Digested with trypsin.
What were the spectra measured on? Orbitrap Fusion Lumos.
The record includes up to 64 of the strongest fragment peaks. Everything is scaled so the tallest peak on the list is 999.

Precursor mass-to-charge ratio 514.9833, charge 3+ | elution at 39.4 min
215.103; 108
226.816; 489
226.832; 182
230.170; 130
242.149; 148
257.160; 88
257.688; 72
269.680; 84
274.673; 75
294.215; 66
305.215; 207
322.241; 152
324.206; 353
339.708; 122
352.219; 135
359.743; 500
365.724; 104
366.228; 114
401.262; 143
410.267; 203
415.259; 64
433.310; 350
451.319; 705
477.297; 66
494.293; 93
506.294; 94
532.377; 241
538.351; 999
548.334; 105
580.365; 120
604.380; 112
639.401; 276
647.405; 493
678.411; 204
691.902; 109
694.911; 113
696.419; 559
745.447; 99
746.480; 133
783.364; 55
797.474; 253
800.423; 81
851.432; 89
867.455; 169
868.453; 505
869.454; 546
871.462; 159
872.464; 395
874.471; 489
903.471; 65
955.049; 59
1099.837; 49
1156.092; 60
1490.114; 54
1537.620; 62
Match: (tmtpro)-KVDVTGTSK(tmtpro) (prob. 55%) or K(tmtpro)VDVTGTSK(tmtpro) (prob. 40%)
Measured neutral mass: 1541.928 Da
Annotation (top candidate):
215.103 → internal-VD
257.688 → b2-H2O²⁺
269.680 → y2²⁺
305.215 → tag ion
324.206 → b3²⁺
339.708 → y4-H2O²⁺
415.259 → b5-H2O²⁺
433.310 → b1
451.319 → y1
494.293 → b7-H2O²⁺
506.294 → y7²⁺
532.377 → b2
538.351 → y2
639.401 → y3
647.405 → b3
678.411 → y4-H2O
696.419 → y4
746.480 → b4
797.474 → y5